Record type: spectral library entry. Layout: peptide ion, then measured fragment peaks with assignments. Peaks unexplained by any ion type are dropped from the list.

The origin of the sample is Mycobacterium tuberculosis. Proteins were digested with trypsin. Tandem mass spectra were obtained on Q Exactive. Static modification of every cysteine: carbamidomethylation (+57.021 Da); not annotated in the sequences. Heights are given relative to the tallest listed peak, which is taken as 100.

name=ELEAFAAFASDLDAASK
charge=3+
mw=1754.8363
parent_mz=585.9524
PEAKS
- 102.06 [12] = a1
- 120.08 [100] = immonium F
- 129.10 [9] = y1-H2O
- 147.11 [10] = y1
- 173.09 [21] = internal EA-CO
- 191.12 [8] = internal AF-CO
- 201.09 [22] = internal EA
- 201.12 [13] = internal DL-CO
- 215.14 [14] = a2
- 219.11 [12] = internal AF
- 225.12 [7] = b2-H2O
- 229.12 [10] = internal DL
- 234.14 [12] = y2
- 290.15 [12] = internal AFA
- 354.17 [9] = b3-H2O
- 376.22 [10] = y4
- 425.20 [10] = b4-H2O
- 491.24 [11] = y5
- 572.26 [7] = b5-H2O
- 604.34 [11] = y6
- 719.36 [8] = y7
- 806.38 [16] = y8
- 877.43 [13] = y9
Posterior probability: 99%

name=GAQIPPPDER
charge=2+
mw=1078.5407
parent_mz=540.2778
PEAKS
- 101.07 [73] = a2
- 129.07 [33] = b2
- 175.12 [23] = y1
- 257.13 [64] = b3
- 304.16 [40] = y2
- 710.35 [100] = y6
- 776.40 [74] = b8
Posterior probability: 99%

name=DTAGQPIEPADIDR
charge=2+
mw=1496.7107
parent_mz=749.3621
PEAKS
- 101.07 [10] = immonium Q
- 129.07 [14] = internal AG
- 175.12 [50] = y1
- 183.15 [17] = internal PI-CO
- 186.09 [12] = internal GQ
- 199.07 [31] = b2-H2O
- 211.14 [10] = internal PI
- 217.08 [14] = b2
- 226.12 [8] = internal QP
- 270.11 [35] = b3-H2O
- 288.12 [10] = b3
- 327.13 [6] = b4-H2O
- 345.14 [16] = b4
- 403.23 [17] = y3
- 686.34 [46] = y6
- 815.38 [12] = y7
- 1025.53 [100] = y9
Posterior probability: 99%

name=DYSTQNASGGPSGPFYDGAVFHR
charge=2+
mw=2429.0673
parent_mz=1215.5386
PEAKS
- 175.12 [70] = y1
- 251.10 [41] = a2
- 279.10 [33] = b2
- 312.18 [34] = y2
- 449.16 [17] = b4-H2O
- 459.24 [39] = y3
- 558.31 [16] = y4
- 686.36 [100] = y6
- 801.41 [25] = y7
- 964.47 [22] = y8
- 1208.55 [32] = y10
- 1265.62 [33] = y11
- 1449.67 [49] = y13
- 1506.70 [27] = y14
- 1563.71 [54] = y15
- 1835.87 [25] = y18
Posterior probability: 99%